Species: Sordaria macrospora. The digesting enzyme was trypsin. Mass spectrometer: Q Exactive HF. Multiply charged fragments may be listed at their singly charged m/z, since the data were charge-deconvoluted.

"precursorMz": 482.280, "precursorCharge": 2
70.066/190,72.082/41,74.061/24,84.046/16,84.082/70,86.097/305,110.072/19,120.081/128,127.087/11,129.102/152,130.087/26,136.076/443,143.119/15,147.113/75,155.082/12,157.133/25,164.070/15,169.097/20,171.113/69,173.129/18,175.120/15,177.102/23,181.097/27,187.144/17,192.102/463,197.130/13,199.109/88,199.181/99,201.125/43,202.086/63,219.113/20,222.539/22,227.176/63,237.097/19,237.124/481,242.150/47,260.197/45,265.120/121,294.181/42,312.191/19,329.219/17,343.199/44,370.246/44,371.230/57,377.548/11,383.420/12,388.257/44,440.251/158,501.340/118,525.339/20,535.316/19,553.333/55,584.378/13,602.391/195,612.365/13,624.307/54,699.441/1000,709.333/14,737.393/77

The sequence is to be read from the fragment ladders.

For precursor m/z 482.280 and charge 2+: neutral mass 962.545 Da.

Reading from the C-terminal end, the y series starts at water plus a proton (19.018):
y1 147.113: +128.095 = K
y2 260.197: +113.084 = L/I
y3 388.257: +128.060 = Q
y4 501.340: +113.083 = L/I
y5 602.391: +101.051 = T
y6 699.441: +97.050 = P
Subtracting the last y ion from MH+: 264.11 = a mass that would fit T + Y

From these steps alone: {264.11}PTLQLK. I and L are not distinguished.

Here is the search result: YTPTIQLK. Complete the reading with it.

264.11: YT, 264.111 by calculation
Peptide mass: 962.544 Da (calculated).

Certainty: firm
Fragment ions: 70.07 imm. P; 74.06 imm. T; 84.05 imm. Q-NH3; 84.08 imm. K-NH3; 86.10 imm. L/I; 129.10 y1-H2O; 130.09 y1-NH3; 136.08 imm. Y; 147.11 y1; 171.11 int TP-CO; 181.10 int TP-H2O; 199.11 int TP; 237.12 a2; 242.15 int IQ; 260.20 y2; 265.12 b2; 294.18 int PTI-H2O; 312.19 int PTI; 343.20 int TIQ; 370.25 y3-H2O; 371.23 y3-NH3; 388.26 y3; 440.25 int PTIQ; 501.34 y4; 553.33 int PTIQL; 584.38 y5-H2O; 602.39 y5; 699.44 y6